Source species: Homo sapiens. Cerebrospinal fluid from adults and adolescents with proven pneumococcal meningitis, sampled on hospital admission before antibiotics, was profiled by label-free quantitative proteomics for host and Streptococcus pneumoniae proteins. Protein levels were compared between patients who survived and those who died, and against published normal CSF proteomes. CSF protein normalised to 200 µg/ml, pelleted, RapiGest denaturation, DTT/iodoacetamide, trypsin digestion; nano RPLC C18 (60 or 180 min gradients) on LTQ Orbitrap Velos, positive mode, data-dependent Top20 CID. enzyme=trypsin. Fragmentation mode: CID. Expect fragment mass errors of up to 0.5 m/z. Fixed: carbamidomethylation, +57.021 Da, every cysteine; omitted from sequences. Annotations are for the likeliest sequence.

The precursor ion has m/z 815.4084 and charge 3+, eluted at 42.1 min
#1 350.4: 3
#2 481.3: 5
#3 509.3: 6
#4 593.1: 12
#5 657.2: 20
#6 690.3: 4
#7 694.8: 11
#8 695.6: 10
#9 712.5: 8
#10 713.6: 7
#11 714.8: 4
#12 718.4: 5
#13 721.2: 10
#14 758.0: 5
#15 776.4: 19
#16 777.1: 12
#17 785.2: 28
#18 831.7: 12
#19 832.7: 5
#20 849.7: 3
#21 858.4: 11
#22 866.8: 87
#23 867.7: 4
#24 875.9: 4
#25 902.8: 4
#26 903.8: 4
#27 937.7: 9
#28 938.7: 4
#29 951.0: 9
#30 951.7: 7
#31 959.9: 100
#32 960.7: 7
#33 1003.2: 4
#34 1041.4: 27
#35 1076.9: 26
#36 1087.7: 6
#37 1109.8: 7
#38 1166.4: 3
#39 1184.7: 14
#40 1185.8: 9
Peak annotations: [(481.3, "y13+++"), (509.3, "b4-NH3+"), (593.1, "y11++"), (657.2, "y12++"), (694.8, "y17+++"), (718.4, "y18+++"), (721.2, "y13++"), (785.2, "y14++"), (831.7, "y7+"), (832.7, "y7+ isotope"), (858.4, "b6-NH3+ or y15-NH3++"), (866.8, "y15++"), (902.8, "y8+"), (959.9, "y16++"), (1041.4, "y17++"), (1076.9, "y18++"), (1087.7, "y10+"), (1184.7, "y11+"), (1185.8, "y11+ isotope")]
Peptide: QYAYWYQQKPGQAPVLVIYK picked at isotope +1 - speculative or QYAYWYQQ(deam)KPGQAPVLVIYK - speculative or QYAYWYQ(deam)QKPGQAPVLVIYK - speculative
Protein: Immunoglobulin lambda variable 3-25 (IGLV3-25, P01717); Position in protein: 49-68; Neutral mass: 2443.203 Da (M+1 peak)